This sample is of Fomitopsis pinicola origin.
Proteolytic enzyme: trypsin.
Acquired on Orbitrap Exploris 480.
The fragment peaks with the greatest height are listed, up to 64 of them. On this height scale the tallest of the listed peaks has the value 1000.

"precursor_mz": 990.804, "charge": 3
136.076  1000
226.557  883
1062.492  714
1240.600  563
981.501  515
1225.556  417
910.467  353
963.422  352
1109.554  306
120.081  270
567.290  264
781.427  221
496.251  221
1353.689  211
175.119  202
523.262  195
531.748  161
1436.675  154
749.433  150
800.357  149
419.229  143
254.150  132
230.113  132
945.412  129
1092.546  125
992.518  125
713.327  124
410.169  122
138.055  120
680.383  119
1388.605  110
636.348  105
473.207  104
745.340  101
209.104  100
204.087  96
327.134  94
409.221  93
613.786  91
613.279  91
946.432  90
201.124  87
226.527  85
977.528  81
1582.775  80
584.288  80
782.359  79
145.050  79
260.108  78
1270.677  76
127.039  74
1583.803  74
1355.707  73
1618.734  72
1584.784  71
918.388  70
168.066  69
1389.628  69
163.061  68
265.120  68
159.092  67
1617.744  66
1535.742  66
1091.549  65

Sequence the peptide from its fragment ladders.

The precursor is at m/z 990.804, its charge is 3+, and its neutral mass is 2969.390 Da.

y ladder, read from the C-terminal end, beginning with water plus a proton (19.018):
y1 175.119: +156.101 = R
y3 409.221: +234.102 = tentatively A + Y, or F + S, or H + P, order unknown
y4 496.251: +87.030 = S
y5 567.290: +71.039 = A
y6 680.383: +113.093 = L/I
y7 781.427: +101.044 = T
y8 910.467: +129.040 = E
y9 981.501: +71.034 = A
y10 1109.554: +128.053 = Q
y11 1240.600: +131.046 = M
y12 1353.689: +113.089 = L/I
y14 1582.775: +229.086 = tentatively D + N, order unknown
Beyond the last y ion, up to the whole peptide (MH+): 1387.62 = an open gap

b-ion series, N-terminus onward, starting at 1.007 (a proton):
b2 209.104: +208.097 = tentatively A + H, order unknown
b(n) 584.288: +375.184 = an open gap
b(n) 713.327: +129.039 = E
b(n) 800.357: +87.030 = S
b(n) 963.422: +163.065 = Y
b(n) 1062.492: +99.070 = V
b(n) 1225.556: +163.064 = Y
b(n) 1388.605: +163.049 = Y

That gives <208.097><375.184>ESYVYY<229.086>LMQAETLAS<234.102>R; these steps do not settle the rest. Any L could be I.

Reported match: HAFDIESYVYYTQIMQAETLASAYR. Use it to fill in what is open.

HA weighs 208.096, for the gap of 208.097.
FDI weighs 375.179, for the gap of 375.184.
TQ weighs 229.106, for the gap of 229.086.
AY weighs 234.100, for the gap of 234.102.
Its calculated mass is 2969.391 Da, and the precursor gives 2969.390.

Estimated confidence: firm, 99%
Fragment matches:
imm(F): 120.081
imm(Y): 136.076
y1: 175.119
b2: 209.104
internal TQ: 230.113
internal MQ: 260.108
internal YT: 265.120
internal YY: 327.134
y3: 409.221
b8-H2O²⁺: 473.207
y4: 496.251
b9²⁺: 531.748
y5: 567.290
b5: 584.288
b10²⁺: 613.279
b10²⁺ M+1: 613.786
y6: 680.383
b6: 713.327
b12²⁺: 745.340
y7: 781.427
b7-H2O: 782.359
b7: 800.357
y8: 910.467
b8-H2O: 945.412
y16-NH3²⁺: 946.432
b8: 963.422
y9: 981.501
b9: 1062.492
y10-H2O: 1091.549
y10-NH3: 1092.546
y10: 1109.554
b10: 1225.556
y11: 1240.600
y12: 1353.689
b11: 1388.605
b24-H2O²⁺: 1389.628
y14: 1582.775
b13: 1617.744
b13 M+1: 1618.734